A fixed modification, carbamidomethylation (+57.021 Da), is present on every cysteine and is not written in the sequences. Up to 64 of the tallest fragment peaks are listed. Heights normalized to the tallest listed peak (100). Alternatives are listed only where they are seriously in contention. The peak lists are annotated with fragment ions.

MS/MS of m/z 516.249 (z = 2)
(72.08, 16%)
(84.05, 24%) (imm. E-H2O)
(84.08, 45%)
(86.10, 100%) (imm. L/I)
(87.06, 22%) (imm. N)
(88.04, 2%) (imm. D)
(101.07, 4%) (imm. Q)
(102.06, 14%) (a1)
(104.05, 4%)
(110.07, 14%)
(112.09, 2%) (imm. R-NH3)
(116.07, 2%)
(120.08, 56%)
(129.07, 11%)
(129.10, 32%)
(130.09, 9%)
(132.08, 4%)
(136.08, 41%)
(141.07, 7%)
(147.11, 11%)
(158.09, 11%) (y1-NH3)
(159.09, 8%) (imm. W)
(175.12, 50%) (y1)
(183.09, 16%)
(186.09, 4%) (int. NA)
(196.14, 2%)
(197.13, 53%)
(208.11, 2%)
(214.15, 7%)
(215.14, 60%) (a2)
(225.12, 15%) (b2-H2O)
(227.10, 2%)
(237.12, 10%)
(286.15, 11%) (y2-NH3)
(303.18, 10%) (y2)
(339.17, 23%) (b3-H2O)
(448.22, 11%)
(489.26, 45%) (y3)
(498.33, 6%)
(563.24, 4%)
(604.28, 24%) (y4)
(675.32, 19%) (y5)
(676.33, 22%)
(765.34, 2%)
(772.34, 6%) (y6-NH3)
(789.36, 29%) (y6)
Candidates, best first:
1. ELNADWQR	0.99
PTMs: none; Formula: C44H66N14O15; Calculated mass: 1030.4832 Da; Intensity explained: 55%; Bonds covered: 6 of 7; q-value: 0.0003; Neutral mass: 1030.483 Da; Residues the ladder does not order: E1-L2

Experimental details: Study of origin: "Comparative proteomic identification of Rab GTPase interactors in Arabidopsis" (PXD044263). Sample species: Arabidopsis thaliana. The proteins had been digested by trypsin. The mass spectrometer was Q Exactive.